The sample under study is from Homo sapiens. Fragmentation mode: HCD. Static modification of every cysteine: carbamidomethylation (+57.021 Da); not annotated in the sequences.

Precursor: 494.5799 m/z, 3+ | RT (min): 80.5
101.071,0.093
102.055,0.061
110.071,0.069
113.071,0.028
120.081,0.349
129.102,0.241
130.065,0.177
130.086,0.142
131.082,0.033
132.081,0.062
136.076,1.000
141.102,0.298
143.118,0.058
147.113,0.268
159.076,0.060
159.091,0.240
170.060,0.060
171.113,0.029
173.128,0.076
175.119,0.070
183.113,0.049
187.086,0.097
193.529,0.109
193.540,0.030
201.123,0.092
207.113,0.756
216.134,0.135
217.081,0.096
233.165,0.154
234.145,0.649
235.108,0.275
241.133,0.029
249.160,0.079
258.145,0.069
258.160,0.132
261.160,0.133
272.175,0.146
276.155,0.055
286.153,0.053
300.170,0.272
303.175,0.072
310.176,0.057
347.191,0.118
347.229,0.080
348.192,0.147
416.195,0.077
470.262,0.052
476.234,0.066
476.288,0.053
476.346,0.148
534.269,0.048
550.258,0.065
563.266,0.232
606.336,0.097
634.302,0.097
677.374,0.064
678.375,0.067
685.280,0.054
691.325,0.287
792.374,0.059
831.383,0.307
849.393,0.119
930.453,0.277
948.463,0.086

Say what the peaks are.
147.113: y1 +K | 276.155: y2 +E | 347.191: y3 +A | 476.234: y4 +E | 563.266: y5 +S | 634.302: y6 +A | 691.325: y7 +G | 792.374: y8 +T | 849.393: y9 +G | 948.463: y10 +V | 235.108: b2 +AY | 348.192: b3 +L | 534.269: b4 +W | 129.102: y1-H2O | 130.086: y1-NH3 | 258.145: y2-H2O | 831.383: y9-H2O | 416.195: y9-H2O++ | 930.453: y10-H2O | 207.113: a2 | 131.082: internal GT-CO | 159.076: internal GT | 217.081: internal SE | 258.160: internal WV-CO | 272.175: internal LW-CO | 286.153: internal WV | 300.170: internal LW | 102.055: imm E | 136.076: imm Y | 159.091: imm W

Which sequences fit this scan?
AYLWVGTGASEAEK
Est. probability: 99%
Other candidates: -

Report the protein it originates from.
Gelsolin (GSN, P06396), residues 602 to 615.

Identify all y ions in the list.
y1, y2, y3, y4, y5, y6, y7, y8, y9 and y10.

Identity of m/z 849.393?
Ion: y9. m/z: 849.393. Corresponds to the last 9 residues (GTGASEAEK), charge 1+.